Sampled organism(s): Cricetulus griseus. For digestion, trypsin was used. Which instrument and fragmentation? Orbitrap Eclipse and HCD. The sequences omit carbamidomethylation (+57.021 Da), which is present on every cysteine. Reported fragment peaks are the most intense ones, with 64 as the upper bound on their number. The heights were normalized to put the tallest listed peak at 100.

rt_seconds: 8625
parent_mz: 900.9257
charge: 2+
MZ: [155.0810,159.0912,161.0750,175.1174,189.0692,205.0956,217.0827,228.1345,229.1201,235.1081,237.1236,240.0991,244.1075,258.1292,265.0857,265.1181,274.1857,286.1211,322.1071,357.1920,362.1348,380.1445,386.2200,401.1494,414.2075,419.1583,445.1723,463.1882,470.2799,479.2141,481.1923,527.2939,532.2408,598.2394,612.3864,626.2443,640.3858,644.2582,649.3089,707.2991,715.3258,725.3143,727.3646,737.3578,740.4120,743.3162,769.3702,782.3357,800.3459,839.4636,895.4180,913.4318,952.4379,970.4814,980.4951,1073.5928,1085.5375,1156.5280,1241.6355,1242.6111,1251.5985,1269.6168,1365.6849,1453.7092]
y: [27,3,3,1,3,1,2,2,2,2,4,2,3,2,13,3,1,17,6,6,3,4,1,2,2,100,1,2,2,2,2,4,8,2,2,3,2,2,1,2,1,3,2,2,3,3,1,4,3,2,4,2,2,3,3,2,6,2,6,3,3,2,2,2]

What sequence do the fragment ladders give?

The precursor at m/z 900.9257, charge 2+, has a neutral mass of 1799.837 Da.

y series, reading in from the C-terminus, initial value water plus a proton (19.018):
y2 265.0857: +246.0679 = a gap, perhaps D + M
y3 322.1071: +57.0214 = G
y4 419.1583: +97.0512 = P
y5 532.2408: +113.0825 = L/I
The gap from the last y ion to the whole peptide (MH+) is 1268.60, which corresponds to a gap, left open

Starting from a proton (1.007), the b series reads from the N-terminus:
b2 265.1181: +264.1108 = a gap, perhaps T + Y
b3 380.1445: +115.0264 = D
b4 481.1923: +101.0478 = T
b5 644.2582: +163.0659 = Y
b6 743.3162: +99.0580 = V
b7 800.3459: +57.0297 = G
b8 913.4318: +113.0859 = L/I
b10 1156.5280: +243.0962 = a gap, perhaps D + Q, or E + N, or G + W
b11 1269.6168: +113.0888 = L/I

Sequence with mass gaps: (264.1108 Da)DTYVGL(243.0962 Da)LLPG(246.0679 Da). L stands for leucine or isoleucine, which have the same mass.

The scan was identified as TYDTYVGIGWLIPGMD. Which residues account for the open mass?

264.1108 Da is TY, whose residues add up to 264.111.
243.0962 Da is GW, whose residues add up to 243.101.
246.0679 Da is MD, whose residues add up to 246.067.
Total: 1799.844 Da calculated, 1799.837 Da from the precursor.

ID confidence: 99%
Identified fragments: {"internal-PG": 155.0810, "Imm-W": 159.0912, "internal-GM-CO": 161.0750, "internal-GM": 189.0692, "internal-DT": 217.0827, "internal-GIG": 228.1345, "a2": 237.1236, "internal-GW": 244.1075, "y2": 265.0857, "b2": 265.1181, "internal-PGM": 286.1211, "y3": 322.1071, "internal-IGW": 357.1920, "b3-H2O": 362.1348, "b3": 380.1445, "y4-H2O": 401.1494, "y4": 419.1583, "b4-H2O": 463.1882, "internal-DTYV": 479.2141, "b4": 481.1923, "y5": 532.2408, "b5-H2O": 626.2443, "b5": 644.2582, "a6": 715.3258, "b6-H2O": 725.3143, "b6": 743.3162, "b7-H2O": 782.3357, "b7": 800.3459, "b8-H2O": 895.4180, "b8": 913.4318, "b9-H2O": 952.4379, "b10": 1156.5280, "b11-H2O": 1251.5985, "b11": 1269.6168}